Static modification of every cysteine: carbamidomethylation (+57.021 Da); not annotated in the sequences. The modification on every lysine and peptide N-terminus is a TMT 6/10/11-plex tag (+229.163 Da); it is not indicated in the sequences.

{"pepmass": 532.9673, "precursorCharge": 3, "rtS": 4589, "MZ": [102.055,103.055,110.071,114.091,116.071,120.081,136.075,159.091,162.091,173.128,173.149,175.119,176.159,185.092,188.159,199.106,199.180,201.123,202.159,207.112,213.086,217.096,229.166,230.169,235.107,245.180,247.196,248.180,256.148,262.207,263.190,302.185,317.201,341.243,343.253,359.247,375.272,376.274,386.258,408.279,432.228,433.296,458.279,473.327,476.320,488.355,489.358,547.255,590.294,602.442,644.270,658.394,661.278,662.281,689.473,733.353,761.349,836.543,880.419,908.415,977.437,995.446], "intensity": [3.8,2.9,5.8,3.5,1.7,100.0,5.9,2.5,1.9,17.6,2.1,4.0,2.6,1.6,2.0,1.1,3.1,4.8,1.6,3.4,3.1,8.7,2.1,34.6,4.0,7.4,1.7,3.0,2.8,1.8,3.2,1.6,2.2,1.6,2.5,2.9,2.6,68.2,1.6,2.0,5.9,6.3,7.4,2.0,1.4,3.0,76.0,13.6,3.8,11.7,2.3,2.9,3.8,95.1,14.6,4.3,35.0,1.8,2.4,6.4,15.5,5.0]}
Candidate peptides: {"SDDDVFSIIK": "high"}
Mods: only the fixed ones
Chemical formula: C66[13C]8H119N13[15N]2O23
Calculated mass: 1595.8812 Da
Precursor mass error: -0.7 ppm
Backbone bonds with an ion: 9 of 9
Protein: GTPase IMAP family member 8 (Gimap8, Q75N62)
Annotated peaks: F immonium = 120.081 | int(SI-CO) = 173.128 | int(SI) = 201.123 | int(FS-CO) = 207.112 | int(FS-H2O) = 217.096 | whole tag = 230.169 | int(FS) = 235.107 | y2++ = 245.180 | b1 = 317.201 | y1-NH3 = 359.247 | y1 = 376.274 | b2 = 432.228 | y2 = 489.358 | b3 = 547.255 | y3 = 602.442 | b4-H2O = 644.270 | b4 = 662.281 | y4 = 689.473 | a5 = 733.353 | b5 = 761.349 | y5 = 836.543 | a6 = 880.419 | b6 = 908.415 | b7-H2O = 977.437 | b7 = 995.446

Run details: Source organism: Mus musculus. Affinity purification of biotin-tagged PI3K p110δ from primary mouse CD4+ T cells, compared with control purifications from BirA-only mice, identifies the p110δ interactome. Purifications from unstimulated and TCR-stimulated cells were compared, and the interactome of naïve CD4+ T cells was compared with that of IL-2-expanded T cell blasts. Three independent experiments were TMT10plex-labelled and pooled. Streptavidin pull-down of p110δ-AviTag or control from lysates; in-gel trypsin digestion; TMT10plex labelling; high-pH reversed-phase fractionation; nLC-MS/MS on Q Exactive Plus with HCD. The sample: material: CD4+ T cell blasts; extract: streptavidin affinity purification; mixed: p110δ-AviTag vs control pull-down, unstimulated vs TCR-stimulated. Proteins were proteolysed with trypsin. Acquired on Q Exactive Plus with HCD.